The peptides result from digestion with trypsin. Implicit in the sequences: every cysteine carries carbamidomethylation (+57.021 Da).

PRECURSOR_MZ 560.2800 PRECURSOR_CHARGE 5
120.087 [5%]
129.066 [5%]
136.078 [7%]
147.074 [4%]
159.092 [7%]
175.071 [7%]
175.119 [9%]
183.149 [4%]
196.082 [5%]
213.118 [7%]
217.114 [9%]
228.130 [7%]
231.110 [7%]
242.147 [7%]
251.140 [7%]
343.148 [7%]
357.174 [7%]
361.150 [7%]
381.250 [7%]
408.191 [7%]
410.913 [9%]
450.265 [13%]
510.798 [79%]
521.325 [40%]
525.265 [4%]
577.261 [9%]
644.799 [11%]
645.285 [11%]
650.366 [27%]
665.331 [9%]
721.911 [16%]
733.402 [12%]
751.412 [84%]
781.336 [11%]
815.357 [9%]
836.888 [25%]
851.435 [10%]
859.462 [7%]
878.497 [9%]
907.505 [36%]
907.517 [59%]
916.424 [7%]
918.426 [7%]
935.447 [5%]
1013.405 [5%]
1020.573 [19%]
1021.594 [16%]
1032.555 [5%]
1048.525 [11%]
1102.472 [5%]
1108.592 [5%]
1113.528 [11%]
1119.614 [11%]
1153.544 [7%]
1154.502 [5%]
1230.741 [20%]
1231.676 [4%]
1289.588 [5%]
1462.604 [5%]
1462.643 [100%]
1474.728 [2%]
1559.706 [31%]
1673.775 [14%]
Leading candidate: ASSWWAHVEM[Oxidation]GPPDPILGVTEAFKR
Probability correct: 90%
Modified residues: oxidation on M10
Calculated monoisotopic mass: 2796.3694 Da
Bonds covered: 9 of 24
Order taken from the database: A1-S3, W4-P12, P13-D14, P15-I16, G18-V19, A22-K24
Peak labels: 159.09 (imm(W)), 175.07 (internal SS), 175.12 (y1), 251.14 (y6^3+), 361.15 (internal SSW), 381.25 (internal PILG), 410.91 (y11^3+), 510.80 (y9^2+), 521.33 (y4), 650.37 (y5), 721.91 (y13^2+), 733.40 (y6-18), 751.41 (y6), 851.44 (y22^3+), 907.51 (y8), 1020.57 (y9), 1230.74 (y11)